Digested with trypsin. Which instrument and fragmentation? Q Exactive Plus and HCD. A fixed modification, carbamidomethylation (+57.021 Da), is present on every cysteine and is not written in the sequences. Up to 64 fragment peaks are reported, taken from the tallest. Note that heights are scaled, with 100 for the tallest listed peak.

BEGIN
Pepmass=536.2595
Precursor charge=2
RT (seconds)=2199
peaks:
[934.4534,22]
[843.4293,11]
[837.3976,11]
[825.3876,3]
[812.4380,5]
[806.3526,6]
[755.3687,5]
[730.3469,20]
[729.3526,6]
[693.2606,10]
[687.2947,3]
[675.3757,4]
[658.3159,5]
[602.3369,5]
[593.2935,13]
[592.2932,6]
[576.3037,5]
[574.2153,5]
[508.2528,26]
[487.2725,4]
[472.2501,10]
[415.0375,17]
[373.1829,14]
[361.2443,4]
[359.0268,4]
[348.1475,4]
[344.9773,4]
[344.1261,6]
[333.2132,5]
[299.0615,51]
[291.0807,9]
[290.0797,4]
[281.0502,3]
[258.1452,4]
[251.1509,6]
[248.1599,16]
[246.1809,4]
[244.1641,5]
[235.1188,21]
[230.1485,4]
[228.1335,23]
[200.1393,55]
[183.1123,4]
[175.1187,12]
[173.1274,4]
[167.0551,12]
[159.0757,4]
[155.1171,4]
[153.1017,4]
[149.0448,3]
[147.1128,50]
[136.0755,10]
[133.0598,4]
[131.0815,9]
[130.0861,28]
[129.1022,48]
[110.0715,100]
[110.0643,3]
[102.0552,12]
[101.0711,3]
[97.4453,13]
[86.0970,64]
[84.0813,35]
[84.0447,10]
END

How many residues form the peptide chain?
9 residues long.

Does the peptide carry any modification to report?
The answer is no.

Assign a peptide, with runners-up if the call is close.
HPMDTEITK (prob. 99%)

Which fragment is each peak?
84.0447 → immonium E-18
84.0813 → immonium K-17
86.0970 → immonium L/I
102.0552 → immonium E
110.0715 → immonium H
129.1022 → y1-18
130.0861 → y1-17
147.1128 → y1
230.1485 → y2-18
235.1188 → b2
248.1599 → y2
344.1261 → internal PMD
348.1475 → b3-18
361.2443 → y3
574.2153 → internal PMDTE
693.2606 → b6-18
806.3526 → b7-18
837.3976 → y7
934.4534 → y8